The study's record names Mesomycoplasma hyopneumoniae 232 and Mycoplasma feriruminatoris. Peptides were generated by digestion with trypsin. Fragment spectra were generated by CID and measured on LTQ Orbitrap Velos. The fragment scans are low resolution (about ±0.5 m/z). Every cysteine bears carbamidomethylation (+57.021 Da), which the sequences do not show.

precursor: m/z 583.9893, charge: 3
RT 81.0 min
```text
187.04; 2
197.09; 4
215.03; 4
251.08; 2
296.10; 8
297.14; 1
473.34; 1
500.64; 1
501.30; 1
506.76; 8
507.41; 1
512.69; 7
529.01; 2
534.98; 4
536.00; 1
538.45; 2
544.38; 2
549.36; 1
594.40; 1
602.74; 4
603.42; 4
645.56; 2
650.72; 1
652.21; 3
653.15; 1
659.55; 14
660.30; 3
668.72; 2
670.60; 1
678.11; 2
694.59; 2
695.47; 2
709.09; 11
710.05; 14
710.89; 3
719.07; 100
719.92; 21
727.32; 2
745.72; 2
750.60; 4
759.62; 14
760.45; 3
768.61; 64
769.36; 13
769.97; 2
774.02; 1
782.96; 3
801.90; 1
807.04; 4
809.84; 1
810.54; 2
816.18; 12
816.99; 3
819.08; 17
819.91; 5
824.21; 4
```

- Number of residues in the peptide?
  It contains 16 residues.

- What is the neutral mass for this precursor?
  M = (m/z − 1.00728) × 3 = 1748.946 Da.

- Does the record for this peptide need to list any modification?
  Negative.

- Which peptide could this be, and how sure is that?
  1. ITVPVALHLDHGTYLT (prob. 99%)

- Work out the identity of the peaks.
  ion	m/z
b_2-H2O	197.09
b_3-H2O	296.10
y_9^2	529.01
y_13-H2O^2	710.05
y_13^2	719.07
b_14^2 or y_14-H2O^2	759.62
y_14^2	768.61
b_15-H2O^2	807.04
b_15^2	816.18
y_15^2	819.08